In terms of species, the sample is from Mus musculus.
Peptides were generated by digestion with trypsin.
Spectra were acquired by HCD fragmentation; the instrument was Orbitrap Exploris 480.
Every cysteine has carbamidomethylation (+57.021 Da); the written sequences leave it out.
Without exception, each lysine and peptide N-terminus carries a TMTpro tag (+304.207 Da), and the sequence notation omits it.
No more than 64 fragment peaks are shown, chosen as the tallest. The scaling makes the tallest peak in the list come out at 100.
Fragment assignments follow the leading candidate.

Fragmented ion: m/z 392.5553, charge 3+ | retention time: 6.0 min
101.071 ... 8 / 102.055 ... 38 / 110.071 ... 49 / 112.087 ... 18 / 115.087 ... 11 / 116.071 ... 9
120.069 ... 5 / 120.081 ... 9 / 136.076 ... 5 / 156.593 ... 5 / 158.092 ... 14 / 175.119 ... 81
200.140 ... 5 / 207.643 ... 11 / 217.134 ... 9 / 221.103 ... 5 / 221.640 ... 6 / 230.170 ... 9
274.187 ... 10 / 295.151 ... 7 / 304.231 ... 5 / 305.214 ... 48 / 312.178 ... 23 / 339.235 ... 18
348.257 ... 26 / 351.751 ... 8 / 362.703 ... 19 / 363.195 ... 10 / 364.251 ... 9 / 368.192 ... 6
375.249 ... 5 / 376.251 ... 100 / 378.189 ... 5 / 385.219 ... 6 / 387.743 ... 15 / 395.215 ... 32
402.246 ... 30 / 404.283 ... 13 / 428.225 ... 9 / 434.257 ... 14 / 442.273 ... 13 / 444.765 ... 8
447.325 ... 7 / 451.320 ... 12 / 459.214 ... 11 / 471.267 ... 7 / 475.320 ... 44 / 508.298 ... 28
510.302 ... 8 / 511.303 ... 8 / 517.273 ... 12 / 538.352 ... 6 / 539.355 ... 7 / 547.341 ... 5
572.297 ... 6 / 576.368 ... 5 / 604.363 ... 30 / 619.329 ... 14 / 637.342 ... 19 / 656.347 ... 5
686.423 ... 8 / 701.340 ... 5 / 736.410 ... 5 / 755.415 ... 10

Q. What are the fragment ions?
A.
| m/z | ion |
|---|---|
| 175.119 | y1 +R |
| 312.178 | y2 +H |
| 156.593 | y2++ |
| 459.214 | y3 +M[Oxidation] |
| 572.297 | y4 +L |
| 701.340 | y5 +E |
| 376.251 | b1 +A |
| 475.320 | b2 +V |
| 604.363 | b3 +E |
| 158.092 | y1-NH3 |
| 295.151 | y2-NH3 |
| 395.215 | y3-CH4SO |
| 508.298 | y4-CH4SO |
| 637.342 | y5-CH4SO |
| 736.410 | y6-CH4SO |
| 348.257 | a1 |
| 447.325 | a2 |
| 576.368 | a3 |
| 102.055 | immonium E |
| 110.071 | immonium H |
| 112.087 | immonium R-NH3 |
| 305.214 | tag ion |

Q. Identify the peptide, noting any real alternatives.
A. AVELM[Oxidation]HR (very high)

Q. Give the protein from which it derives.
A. tRNA (guanine(26)-N(2))-dimethyltransferase (Trmt1, Q3TX08), residues 188 to 194.

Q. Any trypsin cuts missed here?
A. The peptide contains none.

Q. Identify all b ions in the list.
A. b1, b2 and b3.